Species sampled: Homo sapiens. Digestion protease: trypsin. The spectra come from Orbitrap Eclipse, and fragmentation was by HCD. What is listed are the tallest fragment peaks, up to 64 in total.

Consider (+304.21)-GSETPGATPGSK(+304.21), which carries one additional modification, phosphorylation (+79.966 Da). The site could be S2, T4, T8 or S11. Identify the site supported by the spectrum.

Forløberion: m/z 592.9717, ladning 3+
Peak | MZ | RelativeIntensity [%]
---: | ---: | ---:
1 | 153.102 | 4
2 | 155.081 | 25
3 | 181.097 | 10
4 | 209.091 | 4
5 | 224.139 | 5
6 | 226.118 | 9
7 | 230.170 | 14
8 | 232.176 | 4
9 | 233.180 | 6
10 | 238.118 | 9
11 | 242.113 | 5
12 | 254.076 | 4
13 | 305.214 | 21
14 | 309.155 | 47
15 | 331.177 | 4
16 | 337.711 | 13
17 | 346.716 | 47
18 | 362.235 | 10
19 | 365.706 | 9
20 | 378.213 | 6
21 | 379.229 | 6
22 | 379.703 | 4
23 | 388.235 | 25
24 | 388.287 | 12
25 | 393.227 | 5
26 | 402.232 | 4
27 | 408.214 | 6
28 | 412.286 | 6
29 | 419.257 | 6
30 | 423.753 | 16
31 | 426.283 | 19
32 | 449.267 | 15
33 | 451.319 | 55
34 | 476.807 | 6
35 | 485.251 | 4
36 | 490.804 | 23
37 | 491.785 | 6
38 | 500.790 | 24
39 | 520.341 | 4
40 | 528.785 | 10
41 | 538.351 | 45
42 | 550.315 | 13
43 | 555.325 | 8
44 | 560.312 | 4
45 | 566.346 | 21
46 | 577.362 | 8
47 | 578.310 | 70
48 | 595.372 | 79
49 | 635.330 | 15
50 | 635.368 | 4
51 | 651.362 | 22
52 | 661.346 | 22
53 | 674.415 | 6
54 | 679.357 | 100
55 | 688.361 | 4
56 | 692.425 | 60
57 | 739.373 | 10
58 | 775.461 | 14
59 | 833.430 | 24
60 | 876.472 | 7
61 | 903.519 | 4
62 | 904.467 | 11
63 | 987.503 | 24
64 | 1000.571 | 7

The signal assigned to y4++ at 346.716, y3 at 595.372 and y4 at 692.425 is compatible with T8 and not with S11. b4 at 679.357, b6 at 833.430 and b7 at 904.467 can be explained by T8 but not by T4. When tested against b3 at 578.310, b4 at 679.357 and b6 at 833.430, the placement at T8 holds and the placement at S2 does not. The modification lies on T8, hence (+304.21)-GSETPGAT(+79.97)PGSK(+304.21).

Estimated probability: 0.99
Labelled peaks: 155.081: int PG, 226.118: int PGA, 242.113: int PGS, 305.214: intact tag, 337.711: y4-H2O++, 346.716: y4++, 362.235: b1, 388.235: y5-H3PO4++, 423.753: y6-H3PO4++, 449.267: b2, 451.319: y1, 500.790: y8-H3PO4++, 520.341: y2-H2O, 538.351: y2, 550.315: a3, 560.312: parent-H3PO4+++, 577.362: y3-H2O, 578.310: b3, 595.372: y3, 651.362: a4, 661.346: b4-H2O, 674.415: y4-H2O, 679.357: b4, 692.425: y4, 775.461: y5-H3PO4, 833.430: b6, 876.472: a7, 903.519: y7-H3PO4, 904.467: b7, 987.503: b8-H3PO4, 1000.571: y8-H3PO4